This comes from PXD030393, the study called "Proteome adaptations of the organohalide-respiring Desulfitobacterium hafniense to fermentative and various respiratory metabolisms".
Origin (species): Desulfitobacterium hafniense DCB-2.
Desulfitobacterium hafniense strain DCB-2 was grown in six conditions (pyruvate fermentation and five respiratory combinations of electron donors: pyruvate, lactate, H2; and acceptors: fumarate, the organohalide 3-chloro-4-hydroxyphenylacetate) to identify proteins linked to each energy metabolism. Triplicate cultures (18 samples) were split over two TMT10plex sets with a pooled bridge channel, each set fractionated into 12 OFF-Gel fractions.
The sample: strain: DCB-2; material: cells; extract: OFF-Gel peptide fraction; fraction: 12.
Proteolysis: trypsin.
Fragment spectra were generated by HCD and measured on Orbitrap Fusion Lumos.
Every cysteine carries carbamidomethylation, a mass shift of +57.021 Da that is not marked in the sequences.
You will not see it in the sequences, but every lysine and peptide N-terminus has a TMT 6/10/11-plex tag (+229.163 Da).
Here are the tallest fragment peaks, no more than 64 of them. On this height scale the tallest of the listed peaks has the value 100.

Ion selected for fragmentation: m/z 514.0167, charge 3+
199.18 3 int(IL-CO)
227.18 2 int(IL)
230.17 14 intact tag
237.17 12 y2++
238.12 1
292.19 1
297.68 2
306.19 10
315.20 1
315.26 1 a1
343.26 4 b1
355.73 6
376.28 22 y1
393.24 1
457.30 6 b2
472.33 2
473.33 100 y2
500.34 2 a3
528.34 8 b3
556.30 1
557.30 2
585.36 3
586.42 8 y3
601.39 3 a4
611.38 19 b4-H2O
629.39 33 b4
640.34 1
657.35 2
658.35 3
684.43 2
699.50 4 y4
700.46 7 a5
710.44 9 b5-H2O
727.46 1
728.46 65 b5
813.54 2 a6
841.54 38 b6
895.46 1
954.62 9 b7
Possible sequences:
#1 LNATVILLPK, very high, 99%
Monoisotopic mass: 1539.0165 Da
Mass error: +7.6 ppm
Intensity explained: 90%
Cleavages seen: 9 of 9
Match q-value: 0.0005
Species: Desulfitobacterium hafniense